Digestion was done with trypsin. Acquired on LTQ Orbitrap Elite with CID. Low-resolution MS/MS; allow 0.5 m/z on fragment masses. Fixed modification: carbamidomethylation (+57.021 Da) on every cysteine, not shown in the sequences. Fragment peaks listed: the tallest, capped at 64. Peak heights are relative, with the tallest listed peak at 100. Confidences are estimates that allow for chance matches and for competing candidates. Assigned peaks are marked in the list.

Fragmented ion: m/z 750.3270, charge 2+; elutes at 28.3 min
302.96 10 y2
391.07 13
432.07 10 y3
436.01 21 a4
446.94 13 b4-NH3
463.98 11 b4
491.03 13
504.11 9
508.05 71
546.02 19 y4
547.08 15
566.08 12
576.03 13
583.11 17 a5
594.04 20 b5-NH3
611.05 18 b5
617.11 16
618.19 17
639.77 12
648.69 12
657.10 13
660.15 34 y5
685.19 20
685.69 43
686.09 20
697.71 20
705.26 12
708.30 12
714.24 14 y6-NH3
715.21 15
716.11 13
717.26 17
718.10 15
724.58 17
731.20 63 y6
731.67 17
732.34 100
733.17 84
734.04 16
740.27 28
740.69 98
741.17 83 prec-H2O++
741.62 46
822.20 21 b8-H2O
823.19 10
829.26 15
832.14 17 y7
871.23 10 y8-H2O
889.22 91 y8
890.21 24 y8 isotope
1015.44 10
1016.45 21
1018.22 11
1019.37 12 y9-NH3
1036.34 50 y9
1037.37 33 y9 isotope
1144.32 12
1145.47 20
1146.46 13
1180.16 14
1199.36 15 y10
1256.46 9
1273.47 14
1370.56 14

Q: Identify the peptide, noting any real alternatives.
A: GENYFGTANNEQR, secure

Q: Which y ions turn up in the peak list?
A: y2, y3, y4, y5, y6, y7, y8, y9 and y10.